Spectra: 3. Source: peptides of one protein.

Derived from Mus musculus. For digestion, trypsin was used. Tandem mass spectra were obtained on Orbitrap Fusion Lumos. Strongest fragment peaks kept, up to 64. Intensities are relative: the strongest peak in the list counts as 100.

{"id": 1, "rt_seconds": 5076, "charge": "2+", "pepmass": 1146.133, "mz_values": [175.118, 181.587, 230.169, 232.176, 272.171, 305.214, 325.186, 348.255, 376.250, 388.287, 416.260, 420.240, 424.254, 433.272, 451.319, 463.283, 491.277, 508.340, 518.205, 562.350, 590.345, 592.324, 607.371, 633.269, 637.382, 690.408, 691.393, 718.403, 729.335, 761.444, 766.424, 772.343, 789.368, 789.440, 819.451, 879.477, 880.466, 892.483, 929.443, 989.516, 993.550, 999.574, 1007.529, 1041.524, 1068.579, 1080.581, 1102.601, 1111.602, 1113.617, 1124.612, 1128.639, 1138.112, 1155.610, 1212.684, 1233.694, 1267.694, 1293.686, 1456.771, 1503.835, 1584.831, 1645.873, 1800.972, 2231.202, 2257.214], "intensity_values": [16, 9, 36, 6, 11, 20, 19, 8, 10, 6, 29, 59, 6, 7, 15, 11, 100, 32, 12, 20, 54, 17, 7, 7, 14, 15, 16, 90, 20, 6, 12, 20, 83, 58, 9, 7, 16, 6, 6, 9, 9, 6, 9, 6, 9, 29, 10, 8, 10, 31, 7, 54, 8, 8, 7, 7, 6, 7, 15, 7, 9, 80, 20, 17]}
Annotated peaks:
175.118  y1 +R
272.171  y2 +P
789.368  y6
1800.972  y15
376.250  b1 +[+304.2071]-A
491.277  b2 +D
592.324  b3 +T
691.393  b4 +V
819.451  b5 +Q
1007.529  b7 +ST
1233.694  b9 +IL
772.343  y6-17
1041.524  y8-17
1267.694  y10-17
892.483  y15-17(2+)
989.516  b7-18
1102.601  b8-18
348.255  a1
463.283  a2
518.205  internal-PPYC[+57.0215]
305.214  whole tag
Match: [+304.2071]-ADTVQSTILLRPPYC[+57.0215]PR
Conf.: near certain

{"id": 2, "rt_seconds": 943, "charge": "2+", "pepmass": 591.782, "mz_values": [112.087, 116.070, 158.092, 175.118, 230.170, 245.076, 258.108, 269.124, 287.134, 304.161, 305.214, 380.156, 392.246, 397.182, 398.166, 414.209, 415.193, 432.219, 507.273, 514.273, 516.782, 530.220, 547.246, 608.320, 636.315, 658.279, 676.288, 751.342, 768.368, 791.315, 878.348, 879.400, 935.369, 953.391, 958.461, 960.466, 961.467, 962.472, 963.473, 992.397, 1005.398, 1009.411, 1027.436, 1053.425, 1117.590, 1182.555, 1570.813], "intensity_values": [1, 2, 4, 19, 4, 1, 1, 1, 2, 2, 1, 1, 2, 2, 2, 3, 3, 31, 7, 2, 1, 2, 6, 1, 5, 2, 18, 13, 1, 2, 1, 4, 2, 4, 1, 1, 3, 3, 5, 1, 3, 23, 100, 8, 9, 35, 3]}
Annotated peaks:
175.118  y1 +R
304.161  y2 +E
432.219  y3 +Q
547.246  y4 +D
676.288  y5 +E
791.315  y6 +D
392.246  b1 +[+304.2071]-S
507.273  b2 +D
636.315  b3 +E
751.342  b4 +D
879.400  b5 +Q
158.092  y1-17
287.134  y2-17
414.209  y3-18
415.193  y3-17
530.220  y4-17
658.279  y5-18
608.320  a3
1182.555  precursor
112.087  imm. R-17
305.214  whole tag
Match: [+304.2071]-SDEDQER
Conf.: near certain

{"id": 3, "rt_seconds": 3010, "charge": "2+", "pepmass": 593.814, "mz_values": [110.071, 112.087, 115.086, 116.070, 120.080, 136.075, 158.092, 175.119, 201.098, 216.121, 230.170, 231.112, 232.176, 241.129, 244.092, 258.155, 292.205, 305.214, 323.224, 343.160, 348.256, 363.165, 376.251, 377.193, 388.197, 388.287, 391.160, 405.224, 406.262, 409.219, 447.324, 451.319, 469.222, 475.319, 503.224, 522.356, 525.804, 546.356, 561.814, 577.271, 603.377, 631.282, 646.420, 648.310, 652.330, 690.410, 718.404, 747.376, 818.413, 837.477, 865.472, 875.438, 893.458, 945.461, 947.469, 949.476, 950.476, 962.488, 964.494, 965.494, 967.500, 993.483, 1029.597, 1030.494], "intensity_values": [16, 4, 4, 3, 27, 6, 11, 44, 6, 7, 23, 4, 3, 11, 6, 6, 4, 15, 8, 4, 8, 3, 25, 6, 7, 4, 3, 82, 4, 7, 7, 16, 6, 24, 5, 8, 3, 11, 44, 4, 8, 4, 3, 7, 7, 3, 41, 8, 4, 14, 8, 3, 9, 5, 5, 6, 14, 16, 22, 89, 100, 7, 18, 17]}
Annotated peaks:
175.119  y1 +R
469.222  y3 +FM[+15.9949]
376.251  b1 +[+304.2071]-A
475.319  b2 +V
546.356  b3 +A
603.377  b4 +G
718.404  b5 +D
865.472  b6 +F
158.092  y1-17
258.155  y2-64
405.224  y3-64
577.271  y5-64
648.310  y6-64
747.376  y7-64
348.256  a1
447.324  a2
690.410  a5
837.477  a6
561.814  precursor-64(2+)
244.092  internal-AGD
343.160  internal-VAGD
391.160  internal-AGDF
112.087  imm. R-17
120.080  imm. F
305.214  whole tag
Match: [+304.2071]-AVAGDFM[+15.9949]R
Conf.: near certain

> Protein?
Peptidyl-prolyl cis-trans isomerase FKBP10 (Fkbp10, Q61576).

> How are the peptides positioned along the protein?
ADTVQSTILLRPPYCPR (152-168), AVAGDFMR (282-289), SDEDQER (570-576).

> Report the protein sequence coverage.
Out of 581 residues, 32; that is 6%.